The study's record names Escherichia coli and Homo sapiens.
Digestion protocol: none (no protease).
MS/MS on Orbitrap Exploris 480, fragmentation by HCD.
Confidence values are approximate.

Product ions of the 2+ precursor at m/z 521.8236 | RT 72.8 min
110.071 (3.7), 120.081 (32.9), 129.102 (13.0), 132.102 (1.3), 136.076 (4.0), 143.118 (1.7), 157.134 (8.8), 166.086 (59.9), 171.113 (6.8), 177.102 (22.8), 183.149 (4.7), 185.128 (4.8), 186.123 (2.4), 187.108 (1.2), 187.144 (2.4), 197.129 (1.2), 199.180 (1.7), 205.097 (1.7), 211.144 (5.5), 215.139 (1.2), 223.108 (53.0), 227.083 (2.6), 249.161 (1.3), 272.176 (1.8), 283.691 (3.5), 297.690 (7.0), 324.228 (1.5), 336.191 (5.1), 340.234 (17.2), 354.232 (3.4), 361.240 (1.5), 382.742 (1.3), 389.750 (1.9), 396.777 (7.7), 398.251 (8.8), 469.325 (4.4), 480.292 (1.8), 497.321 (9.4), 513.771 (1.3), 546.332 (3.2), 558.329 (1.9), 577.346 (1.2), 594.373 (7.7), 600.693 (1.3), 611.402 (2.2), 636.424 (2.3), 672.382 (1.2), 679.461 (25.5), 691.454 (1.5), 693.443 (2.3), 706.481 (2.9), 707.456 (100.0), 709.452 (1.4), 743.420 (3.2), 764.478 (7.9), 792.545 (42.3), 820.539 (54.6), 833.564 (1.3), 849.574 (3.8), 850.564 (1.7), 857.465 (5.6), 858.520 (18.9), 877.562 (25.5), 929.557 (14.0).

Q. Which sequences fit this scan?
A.
- LAGRVPLIGF | almost certain

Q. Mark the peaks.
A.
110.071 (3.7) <?>, 120.081 (32.9) <imm. F>, 129.102 (13.0) <?>, 132.102 (1.3) <?>, 136.076 (4.0) <?>, 143.118 (1.7) <internal IG-CO>, 157.134 (8.8) <a2>, 166.086 (59.9) <y1>, 171.113 (6.8) <internal IG>, 177.102 (22.8) <?>, 183.149 (4.7) <internal PL-CO>, 185.128 (4.8) <b2>, 186.123 (2.4) <?>, 187.108 (1.2) <?>, 187.144 (2.4) <?>, 197.129 (1.2) <internal VP>, 199.180 (1.7) <?>, 205.097 (1.7) <y2-H2O>, 211.144 (5.5) <internal PL>, 215.139 (1.2) <?>, 223.108 (53.0) <y2>, 227.083 (2.6) <?>, 249.161 (1.3) <b5^2+>, 272.176 (1.8) <?>, 283.691 (3.5) <?>, 297.690 (7.0) <b6^2+>, 324.228 (1.5) <internal PLI>, 336.191 (5.1) <y3>, 340.234 (17.2) <?>, 354.232 (3.4) <b7^2+>, 361.240 (1.5) <?>, 382.742 (1.3) <?>, 389.750 (1.9) <?>, 396.777 (7.7) <?>, 398.251 (8.8) <b4>, 469.325 (4.4) <a5>, 480.292 (1.8) <b5-NH3>, 497.321 (9.4) <b5>, 513.771 (1.3) <?>, 546.332 (3.2) <y5>, 558.329 (1.9) <?>, 577.346 (1.2) <b6-NH3>, 594.373 (7.7) <b6>, 600.693 (1.3) <?>, 611.402 (2.2) <?>, 636.424 (2.3) <?>, 672.382 (1.2) <?>, 679.461 (25.5) <a7>, 691.454 (1.5) <?>, 693.443 (2.3) <?>, 706.481 (2.9) <?>, 707.456 (100.0) <b7>, 709.452 (1.4) <?>, 743.420 (3.2) <?>, 764.478 (7.9) <?>, 792.545 (42.3) <a8>, 820.539 (54.6) <b8>, 833.564 (1.3) <?>, 849.574 (3.8) <?>, 850.564 (1.7) <?>, 857.465 (5.6) <?>, 858.520 (18.9) <y8>, 877.562 (25.5) <b9>, 929.557 (14.0) <y9>.

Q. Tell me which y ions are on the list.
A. y1, y2, y3, y5, y8 and y9.

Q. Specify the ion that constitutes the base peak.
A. The identity of the m/z 707.456 peak is b7: the first 7 residues (LAGRVPL), charge 1+.

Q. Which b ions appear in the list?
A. b2, b4, b5, b6, b7, b8 and b9.